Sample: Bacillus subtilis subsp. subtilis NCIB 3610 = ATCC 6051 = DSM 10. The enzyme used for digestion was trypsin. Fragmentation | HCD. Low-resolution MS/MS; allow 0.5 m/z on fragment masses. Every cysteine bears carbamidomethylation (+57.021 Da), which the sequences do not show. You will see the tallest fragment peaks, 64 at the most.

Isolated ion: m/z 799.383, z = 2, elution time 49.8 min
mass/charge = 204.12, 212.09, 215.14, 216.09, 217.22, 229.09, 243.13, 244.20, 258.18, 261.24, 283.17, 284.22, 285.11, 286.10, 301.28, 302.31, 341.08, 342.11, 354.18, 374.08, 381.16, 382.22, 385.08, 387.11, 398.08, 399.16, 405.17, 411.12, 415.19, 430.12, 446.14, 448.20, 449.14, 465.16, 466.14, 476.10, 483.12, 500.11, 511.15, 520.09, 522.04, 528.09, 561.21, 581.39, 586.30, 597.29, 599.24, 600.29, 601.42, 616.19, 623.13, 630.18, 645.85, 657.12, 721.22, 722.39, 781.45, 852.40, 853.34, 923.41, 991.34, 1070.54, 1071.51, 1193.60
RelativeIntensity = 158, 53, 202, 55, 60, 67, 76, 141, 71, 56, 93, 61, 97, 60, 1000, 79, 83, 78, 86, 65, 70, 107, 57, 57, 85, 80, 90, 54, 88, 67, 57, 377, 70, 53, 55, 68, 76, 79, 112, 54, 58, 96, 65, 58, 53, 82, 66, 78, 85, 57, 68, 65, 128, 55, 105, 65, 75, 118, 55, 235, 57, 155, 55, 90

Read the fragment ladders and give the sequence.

The neutral mass calculated from the precursor m/z 799.383 and charge 2+ is 1596.751 Da.

The y-ion series, read from the C-terminus, with a start of 19.018 (water plus a proton):
y2 204.12: +185.10 = a gap (could be A + N, or G + K/Q, in either order)
y3 301.28: +97.16 = P
y4 448.20: +146.92 = F
y5 561.21: +113.01 = L/I
y6 721.22: +160.01 = C(+57.02)
y7 852.40: +131.18 = M
y8 923.41: +71.01 = A
y9 1070.54: +147.13 = F
Intact peptide (MH+) less the final y ion: 527.22 = a gap (residues unknown)

b series, N-terminal residue first, counted from a proton (1.007):
b ion 285.11: +284.10 = a gap (could be F + H, or H + M(+15.99), or K/Q + R, in either order)
b ion 399.16: +114.05 = N
b ion 528.09: +128.93 = E

So far the sequence reads <284.10>NEFAMCLFP<185.10>, with masses in place of the unread parts. Any L could be I.

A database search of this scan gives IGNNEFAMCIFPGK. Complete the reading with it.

Gap 284.10 -> IGN (284.148)
Gap 185.10 -> GK (185.116)
Its calculated mass is 1596.743 Da, and the precursor gives 1596.751.

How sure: firm, 99%
Interpreted peaks: 204.12 = y2, 301.28 = y3, 448.20 = y4, 561.21 = y5, 721.22 = y6, 852.40 = y7, 923.41 = y8, 1070.54 = y9, 600.29 = y10^2, 285.11 = b3, 399.16 = b4, 528.09 = b5, 283.17 = y3-18, 430.12 = y4-18, 381.16 = b4-18, 382.22 = b4-17, 511.15 = b5-17, 500.11 = a5, 449.14 = y4 13C, 853.34 = y7 13C, 1071.51 = y9 13C